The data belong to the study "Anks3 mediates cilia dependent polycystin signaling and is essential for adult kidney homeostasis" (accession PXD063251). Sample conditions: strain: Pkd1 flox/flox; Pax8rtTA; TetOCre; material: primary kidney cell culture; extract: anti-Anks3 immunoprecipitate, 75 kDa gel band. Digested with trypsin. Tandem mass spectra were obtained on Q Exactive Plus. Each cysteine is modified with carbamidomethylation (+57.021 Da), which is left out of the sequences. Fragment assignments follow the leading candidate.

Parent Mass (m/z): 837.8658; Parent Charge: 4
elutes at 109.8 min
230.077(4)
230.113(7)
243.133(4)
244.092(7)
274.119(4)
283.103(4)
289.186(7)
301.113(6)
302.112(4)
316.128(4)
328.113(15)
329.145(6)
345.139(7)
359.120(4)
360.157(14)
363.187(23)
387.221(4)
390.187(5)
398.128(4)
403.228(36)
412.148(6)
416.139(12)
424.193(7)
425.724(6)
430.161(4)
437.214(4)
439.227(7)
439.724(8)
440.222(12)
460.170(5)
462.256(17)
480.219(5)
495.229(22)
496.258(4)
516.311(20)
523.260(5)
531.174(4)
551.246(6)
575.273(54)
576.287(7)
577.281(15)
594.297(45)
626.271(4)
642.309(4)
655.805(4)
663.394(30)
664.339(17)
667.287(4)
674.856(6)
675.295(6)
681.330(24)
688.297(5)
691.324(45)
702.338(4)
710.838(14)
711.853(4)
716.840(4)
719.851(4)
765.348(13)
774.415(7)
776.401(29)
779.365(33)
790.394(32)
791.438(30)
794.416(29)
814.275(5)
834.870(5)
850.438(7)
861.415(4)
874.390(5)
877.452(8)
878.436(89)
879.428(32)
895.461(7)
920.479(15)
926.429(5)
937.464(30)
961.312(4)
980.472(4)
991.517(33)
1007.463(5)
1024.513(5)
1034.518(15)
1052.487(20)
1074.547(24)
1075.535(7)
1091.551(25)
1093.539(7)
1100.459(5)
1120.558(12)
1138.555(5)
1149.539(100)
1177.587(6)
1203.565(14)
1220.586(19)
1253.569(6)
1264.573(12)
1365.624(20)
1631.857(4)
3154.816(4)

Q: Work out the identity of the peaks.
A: {"363.19": "y3", "462.26": "y4", "577.28": "y5", "691.32": "y6", "790.39": "y7", "937.46": "y8", "1052.49": "y9", "1149.54": "y10", "575.27": "y10²⁺", "1264.57": "y11", "1365.62": "y12", "230.11": "b3", "424.19": "b5", "495.23": "b6", "594.30": "b7", "681.33": "b8", "794.42": "b9", "895.46": "b10", "1138.56": "b12", "1253.57": "b13", "655.81": "b14²⁺", "1100.46": "b22²⁺", "576.29": "b7-H2O", "776.40": "b9-H2O", "877.45": "b10-H2O", "439.23": "b10-H2O²⁺", "230.08": "int ND", "244.09": "int QD", "274.12": "int DW-CO", "301.11": "int DGGA", "302.11": "int DW", "316.13": "int WE", "328.11": "int DPD", "329.15": "int VND", "345.14": "int TQD", "359.12": "int QDD", "360.16": "int PDF", "416.14": "int QDDG", "460.17": "int TQDD", "688.30": "int PDFVND"}

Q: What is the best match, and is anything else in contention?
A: ASAGHAVSITQDDGGADDWETDPDFVNDVSEK 99%

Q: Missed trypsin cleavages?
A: No missed sites.

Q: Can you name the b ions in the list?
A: b3, b5, b6, b7, b8, b9, b10, b12, b13, b14 and b22.

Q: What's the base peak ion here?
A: The ion y10 gives the peak at m/z 1149.539; it corresponds to the last 10 residues (PDFVNDVSEK), charge 1+.